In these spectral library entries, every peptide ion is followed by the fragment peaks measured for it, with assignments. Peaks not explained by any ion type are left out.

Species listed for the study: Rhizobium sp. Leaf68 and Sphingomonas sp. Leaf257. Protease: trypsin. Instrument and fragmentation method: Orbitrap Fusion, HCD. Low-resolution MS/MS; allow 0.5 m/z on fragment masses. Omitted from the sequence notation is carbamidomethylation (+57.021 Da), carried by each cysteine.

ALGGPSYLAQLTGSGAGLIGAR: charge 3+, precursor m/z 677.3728
136.05   12.59 [imm. Y]
157.10   55.66 [a2 or y1-H2O]
175.13   17.54 [y1]
185.11   37.62 [b2]
242.16   14.20 [b3]
246.11   9.28 [y2]
299.09   14.90 [b4]
303.22   33.62 [y3]
480.62   15.06 [y11 2+]
529.39   20.40 [y5]
586.43   100.00 [y6]
587.37   30.08 [y6 iso1]
628.30   16.60 [b7-H2O]
646.32   27.10 [b7]
657.35   32.79 [y7]
658.34   12.59 [y7 iso1]
714.44   56.40 [y8]
715.46   16.04 [y8 iso1]
742.41   14.17 [b17-H2O 2+ or b8-NH3]
759.39   22.61 [b8]
801.58   45.78 [y9]
802.62   11.36 [y9 iso1]
830.52   14.81 [b9]
840.47   14.40 [y10-H2O]
858.53   83.84 [y10]
859.42   36.65 [y10 iso1]
940.50   9.64 [b10-H2O]
941.56   17.40 [y11-H2O or b10-NH3]
958.48   25.78 [b10]
959.59   54.00 [y11]
960.58   15.42 [y11 iso1]
Confidence: 99%

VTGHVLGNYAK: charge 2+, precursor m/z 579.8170
129.09   30.93 [y1-H2O]
136.12   27.92 [imm. Y]
147.08   35.26 [y1]
173.14   19.38 [a2]
201.18   11.45 [b2]
218.16   24.90 [y2]
367.17   33.60 [a4]
381.30   7.29 [y3]
395.25   44.35 [b4]
396.32   9.17 [b4 iso1]
451.35   58.15 [y8 2+]
466.28   21.54 [a5]
476.34   9.33 [b5-H2O]
479.93   54.94 [y9 2+]
494.21   28.85 [b5]
495.26   10.11 [y4]
530.36   68.12 [y10 2+]
535.18   7.21 [y5-NH3]
552.29   45.71 [y5]
553.28   13.17 [y5 iso1]
607.43   10.82 [b6]
648.39   7.97 [y6-NH3]
665.39   100.00 [y6]
666.37   16.13 [y6 iso1]
764.46   71.95 [y7]
765.35   15.87 [y7 iso1]
778.42   18.28 [b8]
901.45   7.69 [y8]
913.46   8.25 [a9]
941.53   15.69 [b9]
958.53   30.00 [y9]
1012.47   10.28 [b10]
Confidence: 99%

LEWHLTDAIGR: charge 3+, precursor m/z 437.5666
110.22   16.24 [imm. H]
157.04   10.63 [y1-H2O]
159.09   14.59 [imm. W]
175.12   15.88 [y1]
215.16   58.69 [a2]
232.15   24.39 [y2]
243.16   12.68 [b2]
328.22   3.73 [y3-NH3]
345.24   20.74 [y3]
401.21   5.49 [a3]
416.29   66.36 [y4]
417.24   9.39 [y4 iso1]
432.88   22.94 [y8-H2O 2+]
441.86   66.21 [y8 2+]
531.31   37.52 [y5]
532.33   5.94 [y5 iso1]
534.96   9.23 [y9 2+]
538.28   10.10 [a4]
548.26   5.04 [b4-H2O]
566.32   7.59 [b4]
590.41   17.03 [y10-H2O 2+]
614.34   7.42 [y6-H2O]
632.36   95.56 [y6]
633.32   17.83 [y6 iso1]
727.41   9.74 [y7-H2O]
745.45   100.00 [y7]
746.42   28.88 [y7 iso1]
882.48   15.31 [y8]
883.48   4.49 [y8 iso1]
Confidence: 99%